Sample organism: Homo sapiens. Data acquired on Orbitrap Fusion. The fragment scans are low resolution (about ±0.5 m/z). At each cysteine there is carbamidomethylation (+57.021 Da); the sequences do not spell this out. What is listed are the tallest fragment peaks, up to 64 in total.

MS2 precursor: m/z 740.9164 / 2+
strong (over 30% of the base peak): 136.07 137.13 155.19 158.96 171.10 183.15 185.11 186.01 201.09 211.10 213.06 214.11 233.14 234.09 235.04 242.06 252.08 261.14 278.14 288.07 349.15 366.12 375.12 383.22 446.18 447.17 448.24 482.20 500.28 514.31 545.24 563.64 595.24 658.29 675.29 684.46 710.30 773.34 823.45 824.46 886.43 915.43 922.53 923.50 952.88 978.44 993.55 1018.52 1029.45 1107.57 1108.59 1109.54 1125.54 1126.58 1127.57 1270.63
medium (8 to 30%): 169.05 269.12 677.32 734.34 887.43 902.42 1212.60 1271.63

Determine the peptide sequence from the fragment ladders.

Precursor m/z = 740.9164, charge = 2+, neutral mass = 1479.818 Da.

y series read C-terminus first; origin at water plus a proton (19.018):
y 155.19: +136.17 = a gap, not read here
y 269.12: +113.93 = N
y 383.22: +114.10 = N
y 482.20: +98.98 = V
y 595.24: +113.04 = L/I
y 710.30: +115.06 = D
y 823.45: +113.15 = L/I
y 922.53: +99.08 = V
y 993.55: +71.02 = A
y 1107.57: +114.02 = N
y 1270.63: +163.06 = Y
Mass difference, last y ion to MH+: 210.20 = a gap that may be L/I + P (this step gives no order)

With a proton (1.007) as the starting point, the b ladder from the N-terminus reads:
b2 211.10: +210.09 = a gap that may be L/I + P (this step gives no order)
b 658.29: +447.19 = a gap, not read here
b 886.43: +228.14 = a gap that may be D + L/I, or E + V, or M + P, or N + N (this step gives no order)
b 1212.60: +326.17 = maybe Y + Y
Delta (MH+ - H2O - last b): 250.21 = a gap that may be H + L/I, or S + Y (this step gives no order)

Combined: [210.09 Da]YNAVLDLVNN[136.17 Da]. These steps give only the mass of each gap. Each L may be isoleucine.

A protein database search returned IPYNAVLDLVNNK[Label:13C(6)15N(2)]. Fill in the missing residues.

210.09 Da is IP, whose residues add up to 210.137.
136.17 Da is K[Label:13C(6)15N(2)], whose residues add up to 136.109.
Total: 1479.818 Da calculated, 1479.818 Da from the precursor.

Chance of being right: 99%
Explained peaks: immonium Y at 136.07; y1-H2O at 137.13; y1 at 155.19; a2 at 183.15; b2 at 211.10; y2 at 269.12; y3 at 383.22; y4 at 482.20; y5 at 595.24; b6 at 658.29; y12²⁺ at 684.46; y6 at 710.30; y7 at 823.45; y7 iso1 at 824.46; b8 at 886.43; y8 at 922.53; y8 iso1 at 923.50; y9 at 993.55; y10 at 1107.57; y10 iso1 at 1108.59; b11 at 1212.60; y11 at 1270.63; y11 iso1 at 1271.63